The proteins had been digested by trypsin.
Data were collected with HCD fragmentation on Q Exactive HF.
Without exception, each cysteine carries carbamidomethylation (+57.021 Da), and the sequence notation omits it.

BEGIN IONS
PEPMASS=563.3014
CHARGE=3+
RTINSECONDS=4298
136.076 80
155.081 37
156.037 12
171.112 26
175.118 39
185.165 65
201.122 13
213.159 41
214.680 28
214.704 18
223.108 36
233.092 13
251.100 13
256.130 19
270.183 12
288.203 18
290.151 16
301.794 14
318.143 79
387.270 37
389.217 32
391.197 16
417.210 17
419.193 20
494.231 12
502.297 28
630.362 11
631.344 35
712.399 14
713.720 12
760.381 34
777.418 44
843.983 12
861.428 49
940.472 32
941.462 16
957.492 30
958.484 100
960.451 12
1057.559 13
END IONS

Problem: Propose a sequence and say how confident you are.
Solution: LVTPGYVPTEQ[Deamidated]DVLR
Estimated probability: 90%

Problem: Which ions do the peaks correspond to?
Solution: y1 175.118, y2 288.203, y3 387.270, y4 502.297, y6 760.381, y7 861.428, y8 958.484, b2 213.159, b6 631.344, b10 1057.559, y8-H2O 940.472, y8-NH3 941.462, b7-H2O 712.399, a2 185.165, internal PG 155.081, internal VT 201.122, internal TPG 256.130, internal PGY 318.143, internal PGYV 417.210, internal TPGY 419.193, Y immonium 136.076

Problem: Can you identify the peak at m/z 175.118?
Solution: Assignment for m/z 175.118: y1, i.e. the last residue (R), charge 1+.

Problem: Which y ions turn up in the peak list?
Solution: y1, y2, y3, y4, y6, y7 and y8.